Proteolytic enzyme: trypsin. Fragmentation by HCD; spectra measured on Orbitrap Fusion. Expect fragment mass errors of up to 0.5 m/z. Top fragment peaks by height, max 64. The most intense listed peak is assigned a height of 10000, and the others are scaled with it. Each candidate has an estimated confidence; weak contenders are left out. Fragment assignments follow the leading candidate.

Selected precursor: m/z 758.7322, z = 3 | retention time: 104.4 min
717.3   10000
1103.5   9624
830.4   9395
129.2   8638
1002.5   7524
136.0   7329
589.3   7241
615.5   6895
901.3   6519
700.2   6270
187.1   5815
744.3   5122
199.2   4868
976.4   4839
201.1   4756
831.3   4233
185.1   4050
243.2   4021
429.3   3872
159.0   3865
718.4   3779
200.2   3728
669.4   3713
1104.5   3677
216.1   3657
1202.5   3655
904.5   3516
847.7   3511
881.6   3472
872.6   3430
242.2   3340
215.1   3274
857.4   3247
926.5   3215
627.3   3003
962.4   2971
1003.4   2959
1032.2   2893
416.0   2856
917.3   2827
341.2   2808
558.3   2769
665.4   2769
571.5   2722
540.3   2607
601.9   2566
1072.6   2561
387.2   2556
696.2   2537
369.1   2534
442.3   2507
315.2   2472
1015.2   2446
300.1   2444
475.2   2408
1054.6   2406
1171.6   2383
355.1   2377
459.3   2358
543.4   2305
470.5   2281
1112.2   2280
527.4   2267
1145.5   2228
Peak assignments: y6 at 717.3; y10 at 1103.5; y7 at 830.4; y9 at 1002.5; y5 at 589.3; y8 at 901.3; b2 at 187.1; b7 at 744.3; y7 isotope at 831.3; b4 or b8(2+) at 429.3; a2 at 159.0; y6 isotope at 718.4; y10 isotope at 1104.5; y11 at 1202.5; b8 at 857.4; b9-H2O at 926.5; b6-H2O at 627.3; y9 isotope at 1003.4; b5 at 558.3; b5-H2O at 540.3; y11(2+) at 601.9; b10 at 1072.6; y3-NH3 at 387.2; b3 at 300.1; y4 at 475.2; b10-H2O at 1054.6; b11 at 1171.6; y10-H2O(2+) at 543.4
Assignment: VSLEESVLSQVTTAIQNAQEK
Confidence: near certain
Calculated mass: 2273.1751 Da | Mass error: -0.1 ppm | Intensity explained: 48% | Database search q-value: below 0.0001 | Observed mass: 2273.175 Da | Order taken from the database: V1-S2, S6-V7, S9-Q10, A18-K21